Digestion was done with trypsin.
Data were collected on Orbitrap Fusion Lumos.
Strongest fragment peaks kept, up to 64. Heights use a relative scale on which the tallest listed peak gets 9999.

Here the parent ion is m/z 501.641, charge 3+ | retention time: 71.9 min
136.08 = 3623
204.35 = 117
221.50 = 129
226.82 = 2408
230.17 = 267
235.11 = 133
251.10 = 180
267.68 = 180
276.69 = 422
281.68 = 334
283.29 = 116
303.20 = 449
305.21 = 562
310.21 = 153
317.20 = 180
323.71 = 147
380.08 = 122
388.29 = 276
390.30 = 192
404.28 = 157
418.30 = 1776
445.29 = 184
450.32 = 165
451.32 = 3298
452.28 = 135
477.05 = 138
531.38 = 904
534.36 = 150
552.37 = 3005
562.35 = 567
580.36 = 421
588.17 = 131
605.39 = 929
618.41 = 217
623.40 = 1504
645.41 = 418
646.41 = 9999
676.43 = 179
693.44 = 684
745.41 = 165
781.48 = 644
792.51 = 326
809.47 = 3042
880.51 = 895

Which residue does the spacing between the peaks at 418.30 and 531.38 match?
The peaks are 113.08 apart, matching leucine or isoleucine (L/I) with residue mass 113.08.

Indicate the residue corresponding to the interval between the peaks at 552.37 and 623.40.
The difference is 71.03, which corresponds to alanine (A), residue mass 71.04.

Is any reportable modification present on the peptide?
Yes. Mods: a TMTpro tag on the N-terminus and a TMTpro tag on K8.

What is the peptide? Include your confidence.
[TMTpro]-LLDYAATK[TMTpro] (high, 99%)

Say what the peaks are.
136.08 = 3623 Imm-Y
204.35 = 117 ?
221.50 = 129 ?
226.82 = 2408 ?
230.17 = 267 ?
235.11 = 133 int(YA)
251.10 = 180 ?
267.68 = 180 y2-H2O^2
276.69 = 422 y2^2
281.68 = 334 ?
283.29 = 116 ?
303.20 = 449 y3-H2O^2
305.21 = 562 tag ion
310.21 = 153 ?
317.20 = 180 ?
323.71 = 147 ?
380.08 = 122 ?
388.29 = 276 ?
390.30 = 192 a1
404.28 = 157 ?
418.30 = 1776 b1
445.29 = 184 ?
450.32 = 165 ?
451.32 = 3298 y1
452.28 = 135 ?
477.05 = 138 ?
531.38 = 904 b2
534.36 = 150 y2-H2O
552.37 = 3005 y2
562.35 = 567 ?
580.36 = 421 ?
588.17 = 131 ?
605.39 = 929 y3-H2O
618.41 = 217 a3
623.40 = 1504 y3
645.41 = 418 ?
646.41 = 9999 b3
676.43 = 179 y4-H2O
693.44 = 684 ?
745.41 = 165 ?
781.48 = 644 a4
792.51 = 326 ?
809.47 = 3042 b4
880.51 = 895 b5

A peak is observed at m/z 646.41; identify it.
Ion b3 is the peak at m/z 646.41: the first 3 residues (LLD), charge 1+.

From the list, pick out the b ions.
b1, b2, b3, b4 and b5.